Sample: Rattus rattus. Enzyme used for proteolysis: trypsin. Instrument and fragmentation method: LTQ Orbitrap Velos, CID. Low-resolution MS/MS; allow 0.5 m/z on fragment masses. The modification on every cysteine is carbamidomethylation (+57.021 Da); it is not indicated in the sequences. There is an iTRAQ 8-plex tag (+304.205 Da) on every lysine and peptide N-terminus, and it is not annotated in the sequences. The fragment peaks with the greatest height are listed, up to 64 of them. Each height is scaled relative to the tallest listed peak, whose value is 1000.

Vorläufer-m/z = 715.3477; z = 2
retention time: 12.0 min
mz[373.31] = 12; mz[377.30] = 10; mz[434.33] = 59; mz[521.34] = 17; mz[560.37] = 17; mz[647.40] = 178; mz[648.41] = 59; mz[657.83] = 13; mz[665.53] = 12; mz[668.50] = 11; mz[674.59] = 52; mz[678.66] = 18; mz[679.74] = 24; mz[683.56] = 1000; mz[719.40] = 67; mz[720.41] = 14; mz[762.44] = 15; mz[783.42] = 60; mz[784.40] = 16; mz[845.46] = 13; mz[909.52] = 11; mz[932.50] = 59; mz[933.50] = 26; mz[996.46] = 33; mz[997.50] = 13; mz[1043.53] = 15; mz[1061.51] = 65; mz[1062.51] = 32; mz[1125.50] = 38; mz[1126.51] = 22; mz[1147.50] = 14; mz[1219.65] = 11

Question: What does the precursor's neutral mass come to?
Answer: With 1.00728 as the proton mass, (m/z − 1.00728) × 2 = 1428.681 Da.

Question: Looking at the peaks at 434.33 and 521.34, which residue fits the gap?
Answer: With a residue mass of 87.03, serine (S) matches the gap of 87.01.

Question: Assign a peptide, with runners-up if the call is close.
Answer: ESM[Oxidation]DSGAGSIR
Reliability: very high
Alternatives: none in contention

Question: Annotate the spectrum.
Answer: b1 = 434.33; b2 = 521.34; y7 = 647.40; y7 iso1 = 648.41; b4 = 783.42; b4 iso1 = 784.40; y10 = 996.46; y10 iso1 = 997.50; b9-NH3 = 1125.50; b9-NH3 iso1 = 1126.51

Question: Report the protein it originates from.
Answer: ATPase inhibitor, mitochondrial (Atp5if1, Q03344, Rattus norvegicus), residues 31 to 41; it is shared, with other genes numbering 1.

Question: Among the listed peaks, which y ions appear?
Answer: y7 and y10.